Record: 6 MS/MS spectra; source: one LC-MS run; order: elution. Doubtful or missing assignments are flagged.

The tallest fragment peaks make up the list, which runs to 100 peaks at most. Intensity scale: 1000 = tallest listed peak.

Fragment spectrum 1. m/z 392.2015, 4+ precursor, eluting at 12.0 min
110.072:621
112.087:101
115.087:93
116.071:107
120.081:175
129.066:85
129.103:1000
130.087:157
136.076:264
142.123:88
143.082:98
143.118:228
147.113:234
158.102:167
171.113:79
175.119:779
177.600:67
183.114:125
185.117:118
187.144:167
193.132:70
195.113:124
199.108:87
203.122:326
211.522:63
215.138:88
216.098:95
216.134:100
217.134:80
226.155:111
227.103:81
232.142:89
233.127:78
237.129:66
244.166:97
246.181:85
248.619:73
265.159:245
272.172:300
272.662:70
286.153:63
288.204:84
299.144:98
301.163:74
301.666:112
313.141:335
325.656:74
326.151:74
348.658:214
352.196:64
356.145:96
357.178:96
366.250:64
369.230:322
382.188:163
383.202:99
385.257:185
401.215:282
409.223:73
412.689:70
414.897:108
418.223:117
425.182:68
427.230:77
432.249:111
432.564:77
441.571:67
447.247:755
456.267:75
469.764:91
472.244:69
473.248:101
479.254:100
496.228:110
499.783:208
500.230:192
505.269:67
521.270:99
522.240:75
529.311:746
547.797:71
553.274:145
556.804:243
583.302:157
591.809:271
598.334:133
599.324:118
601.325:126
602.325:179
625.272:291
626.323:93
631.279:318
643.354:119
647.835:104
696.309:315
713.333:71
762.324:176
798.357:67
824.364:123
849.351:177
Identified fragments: 147.113 is y1 | 432.249 is y3 | 529.311 is y4 | 265.159 is y4^2+ | 643.354 is y5 | 382.188 is b3 | 496.228 is b4 | 248.619 is b4^2+ | 625.272 is b5 | 313.141 is b5^2+ | 696.309 is b6 | 348.658 is b6^2+ | 824.364 is b7 | 412.689 is b7^2+ | 129.103 is y1-18 | 130.087 is y1-17 | 626.323 is y5-17 | 427.230 is y7-17^2+ | 217.134 is a2 | 383.202 is internal PER | 110.072 is H immonium | 112.087 is R-17 immonium | 120.081 is F immonium
Top candidate: (+26.02)-AFHNEAQVNPERK, 85%
PTMs: an acetaldehyde adduct on the N-terminus | Order not fixed by the main ion series: A1-H3, E11-R12

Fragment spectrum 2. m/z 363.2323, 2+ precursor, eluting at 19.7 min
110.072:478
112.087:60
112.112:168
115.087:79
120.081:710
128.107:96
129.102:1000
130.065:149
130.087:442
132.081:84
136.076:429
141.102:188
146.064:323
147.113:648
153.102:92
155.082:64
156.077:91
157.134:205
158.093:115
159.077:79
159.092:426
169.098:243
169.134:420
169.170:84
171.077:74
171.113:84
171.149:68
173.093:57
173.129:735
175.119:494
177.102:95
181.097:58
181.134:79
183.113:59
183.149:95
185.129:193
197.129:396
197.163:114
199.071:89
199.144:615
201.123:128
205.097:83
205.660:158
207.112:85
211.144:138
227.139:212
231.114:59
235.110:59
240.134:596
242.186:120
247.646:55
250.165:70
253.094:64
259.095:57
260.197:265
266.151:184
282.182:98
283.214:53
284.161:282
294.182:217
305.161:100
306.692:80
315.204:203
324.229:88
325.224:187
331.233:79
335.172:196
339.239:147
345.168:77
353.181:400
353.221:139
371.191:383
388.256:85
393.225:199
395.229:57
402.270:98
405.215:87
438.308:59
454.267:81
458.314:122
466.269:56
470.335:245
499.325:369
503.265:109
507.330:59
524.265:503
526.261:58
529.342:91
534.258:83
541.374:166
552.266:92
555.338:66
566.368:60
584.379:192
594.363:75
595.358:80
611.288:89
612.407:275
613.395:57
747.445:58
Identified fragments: 147.113 is y1 | 260.197 is y2 | 331.233 is y3 | 402.270 is y4 | 499.325 is y5 | 250.165 is y5^2+ | 227.139 is b2 | 395.229 is b4 | 466.269 is b5 | 129.102 is y1-18 | 130.087 is y1-17 | 242.186 is y2-18 | 112.112 is a1 | 199.144 is a2
Top candidate: (+26.02)-ISPAALK, 50%

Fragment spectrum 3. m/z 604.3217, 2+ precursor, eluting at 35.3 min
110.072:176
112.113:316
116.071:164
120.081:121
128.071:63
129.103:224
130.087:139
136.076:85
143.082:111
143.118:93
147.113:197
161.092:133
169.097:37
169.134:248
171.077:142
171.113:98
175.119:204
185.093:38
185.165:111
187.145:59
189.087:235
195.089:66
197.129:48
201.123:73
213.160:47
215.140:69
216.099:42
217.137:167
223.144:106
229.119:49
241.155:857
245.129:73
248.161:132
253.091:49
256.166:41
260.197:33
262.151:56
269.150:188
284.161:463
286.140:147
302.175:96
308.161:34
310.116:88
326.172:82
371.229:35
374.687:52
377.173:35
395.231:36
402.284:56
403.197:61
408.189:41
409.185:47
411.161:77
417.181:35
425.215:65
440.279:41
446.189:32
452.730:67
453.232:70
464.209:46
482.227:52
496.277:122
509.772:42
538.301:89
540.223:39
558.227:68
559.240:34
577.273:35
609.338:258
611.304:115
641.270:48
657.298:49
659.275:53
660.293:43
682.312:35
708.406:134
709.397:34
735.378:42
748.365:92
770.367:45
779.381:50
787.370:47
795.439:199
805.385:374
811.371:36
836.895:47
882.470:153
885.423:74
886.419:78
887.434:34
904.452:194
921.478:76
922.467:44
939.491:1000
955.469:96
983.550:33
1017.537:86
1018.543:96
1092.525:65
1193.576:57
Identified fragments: 175.119 is y1 | 262.151 is y2 | 425.215 is y3 | 538.301 is y4 | 609.338 is y5 | 708.406 is y6 | 795.439 is y7 | 882.470 is y8 | 939.491 is y9 | 269.150 is b2 | 326.172 is b3 | 408.189 is y3-17 | 921.478 is y9-18 | 922.467 is y9-17 | 308.161 is b3-18 | 482.227 is b5-18 | 128.071 is a1 | 241.155 is a2 | 371.229 is internal SVAL | 136.076 is Y immonium
Top candidate: (+26.02)-ELGSSVALYSR, 80%

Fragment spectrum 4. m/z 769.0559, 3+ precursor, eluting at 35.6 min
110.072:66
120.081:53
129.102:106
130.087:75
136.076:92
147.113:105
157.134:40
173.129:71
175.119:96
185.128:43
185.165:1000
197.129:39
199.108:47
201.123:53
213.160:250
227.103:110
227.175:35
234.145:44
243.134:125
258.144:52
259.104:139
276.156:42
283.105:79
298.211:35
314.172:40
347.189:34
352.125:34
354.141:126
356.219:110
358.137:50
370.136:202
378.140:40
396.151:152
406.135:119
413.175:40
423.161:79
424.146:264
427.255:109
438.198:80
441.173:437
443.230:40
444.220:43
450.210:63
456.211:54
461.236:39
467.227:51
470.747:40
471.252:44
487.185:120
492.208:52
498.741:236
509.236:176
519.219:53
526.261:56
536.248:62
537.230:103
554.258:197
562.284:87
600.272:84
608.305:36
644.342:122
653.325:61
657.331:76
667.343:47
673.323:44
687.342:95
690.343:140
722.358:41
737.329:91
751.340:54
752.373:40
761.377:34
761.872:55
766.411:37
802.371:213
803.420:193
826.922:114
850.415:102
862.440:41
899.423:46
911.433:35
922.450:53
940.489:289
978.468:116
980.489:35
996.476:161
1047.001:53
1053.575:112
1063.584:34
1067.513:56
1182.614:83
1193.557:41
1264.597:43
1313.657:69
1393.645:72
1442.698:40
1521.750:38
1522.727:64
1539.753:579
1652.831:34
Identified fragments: 147.113 is y1 | 276.156 is y2 | 347.189 is y3 | 461.236 is y4 | 562.284 is y5 | 690.343 is y6 | 803.420 is y7 | 940.489 is y8 | 470.747 is y8^2+ | 1053.575 is y9 | 1182.614 is y10 | 1313.657 is y11 | 657.331 is y11^2+ | 1442.698 is y12 | 1539.753 is y13 | 1652.831 is y14 | 826.922 is y14^2+ | 862.440 is y15^2+ | 1047.001 is y19^2+ | 213.160 is b2 | 653.325 is b7 | 766.411 is b8 | 129.102 is y1-18 | 130.087 is y1-17 | 258.144 is y2-18 | 443.230 is y4-18 | 673.323 is y6-17 | 1521.750 is y13-18 | 1522.727 is y13-17 | 761.377 is y13-18^2+ | 761.872 is y13-17^2+ | 185.165 is a2 | 283.105 is internal D(-18.01)GQ | 354.141 is internal D(-18.01)GQA | 370.136 is internal SD(-18.01)GQ | 487.185 is internal PEME | 600.272 is internal PEMEI | 737.329 is internal PEMEIH | 110.072 is H immonium | 471.252 is y8^2+ isotope
Top candidate: LVSD(-18.01)GQALPEMEIHLQTNAEK, 45% / LVS(-18.01)DGQALPEMEIHLQTNAEK, 40%

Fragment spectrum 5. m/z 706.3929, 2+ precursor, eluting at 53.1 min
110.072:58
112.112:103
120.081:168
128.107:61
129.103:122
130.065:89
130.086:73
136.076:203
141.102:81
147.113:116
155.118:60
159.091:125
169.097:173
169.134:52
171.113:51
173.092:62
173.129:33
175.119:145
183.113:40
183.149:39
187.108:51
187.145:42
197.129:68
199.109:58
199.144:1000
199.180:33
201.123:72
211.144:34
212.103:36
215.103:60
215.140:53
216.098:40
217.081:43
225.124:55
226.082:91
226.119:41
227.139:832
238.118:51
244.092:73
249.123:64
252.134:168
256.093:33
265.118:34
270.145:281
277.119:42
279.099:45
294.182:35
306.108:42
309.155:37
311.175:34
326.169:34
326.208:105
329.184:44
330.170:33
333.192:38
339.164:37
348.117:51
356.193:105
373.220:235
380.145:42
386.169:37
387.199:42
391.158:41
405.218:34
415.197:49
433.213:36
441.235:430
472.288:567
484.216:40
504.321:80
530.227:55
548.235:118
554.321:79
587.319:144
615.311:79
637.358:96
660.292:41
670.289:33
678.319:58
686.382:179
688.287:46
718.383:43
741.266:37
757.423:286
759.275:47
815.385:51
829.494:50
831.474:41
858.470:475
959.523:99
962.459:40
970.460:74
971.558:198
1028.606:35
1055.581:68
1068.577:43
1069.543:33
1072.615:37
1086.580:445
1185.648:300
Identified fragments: 175.119 is y1 | 373.220 is y3 | 472.288 is y4 | 587.319 is y5 | 686.382 is y6 | 757.423 is y7 | 858.470 is y8 | 971.558 is y9 | 1086.580 is y10 | 1185.648 is y11 | 227.139 is b2 | 326.208 is b3 | 441.235 is b4 | 554.321 is b5 | 356.193 is y3-17 | 1068.577 is y10-18 | 637.358 is b6-18 | 199.144 is a2 | 169.134 is internal VP-28 | 171.113 is internal AV | 173.092 is internal TA | 187.108 is internal VD-28 | 187.145 is internal LT-28 | 197.129 is internal VP | 199.109 is internal PT | 215.103 is internal VD | 215.140 is internal LT
Top candidate: (+26.02)-SLVDLTAVDVPTR, 85%
PTMs: an acetaldehyde adduct on the N-terminus | Order not fixed by the main ion series: S1-L2, P11-T12

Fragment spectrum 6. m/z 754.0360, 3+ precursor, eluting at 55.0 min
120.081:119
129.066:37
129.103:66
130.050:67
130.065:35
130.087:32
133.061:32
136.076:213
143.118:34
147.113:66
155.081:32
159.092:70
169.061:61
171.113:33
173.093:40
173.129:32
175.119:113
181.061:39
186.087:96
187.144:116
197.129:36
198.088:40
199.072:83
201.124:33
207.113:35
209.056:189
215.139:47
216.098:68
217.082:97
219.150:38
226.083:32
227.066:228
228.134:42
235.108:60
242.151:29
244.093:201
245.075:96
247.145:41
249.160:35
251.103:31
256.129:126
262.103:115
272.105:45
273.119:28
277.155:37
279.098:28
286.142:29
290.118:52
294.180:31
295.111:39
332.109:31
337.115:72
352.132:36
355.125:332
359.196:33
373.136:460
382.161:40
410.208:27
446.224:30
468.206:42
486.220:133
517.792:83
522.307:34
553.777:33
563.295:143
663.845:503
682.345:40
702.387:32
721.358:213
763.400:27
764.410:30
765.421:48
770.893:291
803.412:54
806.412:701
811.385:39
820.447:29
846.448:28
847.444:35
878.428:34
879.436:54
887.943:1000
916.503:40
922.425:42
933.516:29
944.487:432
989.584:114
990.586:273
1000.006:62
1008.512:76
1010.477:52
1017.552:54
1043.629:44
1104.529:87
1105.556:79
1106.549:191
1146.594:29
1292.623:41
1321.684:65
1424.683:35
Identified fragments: 175.119 is y1 | 563.295 is y5 | 820.447 is y7 | 517.792 is y9^2+ | 663.845 is y11^2+ | 721.358 is y12^2+ | 770.893 is y13^2+ | 806.412 is y14^2+ | 887.943 is y15^2+ | 944.487 is y16^2+ | 1008.512 is y17^2+ | 245.075 is b2 | 373.136 is b3 | 486.220 is b4 | 803.412 is y7-17 | 916.503 is y8-17 | 1017.552 is y9-17 | 1146.594 is y10-17 | 1424.683 is y12-17 | 879.436 is y15-17^2+ | 1000.006 is y17-17^2+ | 227.066 is b2-18 | 355.125 is b3-18 | 468.206 is b4-18 | 130.050 is a1 | 217.082 is a2 | 143.118 is internal AV-28 | 171.113 is internal AV | 187.144 is internal TL-28 | 197.129 is internal TL-18 | 198.088 is internal SQ-18 | 207.113 is internal YA-28 | 215.139 is internal TL | 216.098 is internal SQ | 235.108 is internal YA | 242.151 is internal QL | 249.160 is internal LY-28 | 251.103 is internal DY-28 | 277.155 is internal LY | 279.098 is internal DY | 286.142 is internal AVD | 120.081 is F immonium | 136.076 is Y immonium
Top candidate: (+42.01)-DSQLYAVDYETLTRPFSGR, 85%
PTMs: acetylation on the N-terminus | Order not fixed by the main ion series: D1-S2, Y9-E10, T11-L12, T13-R14, P15-G18

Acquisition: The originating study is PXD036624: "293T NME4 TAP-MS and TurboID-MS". The sample was taken from Homo sapiens. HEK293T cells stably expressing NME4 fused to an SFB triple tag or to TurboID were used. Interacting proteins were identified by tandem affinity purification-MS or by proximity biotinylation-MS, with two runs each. Recorded for this sample: strain: HEK293T; material: cells; treatment: bait: NME4. Peptides were generated by digestion with trypsin. Fragmentation by HCD; spectra measured on Q Exactive HF.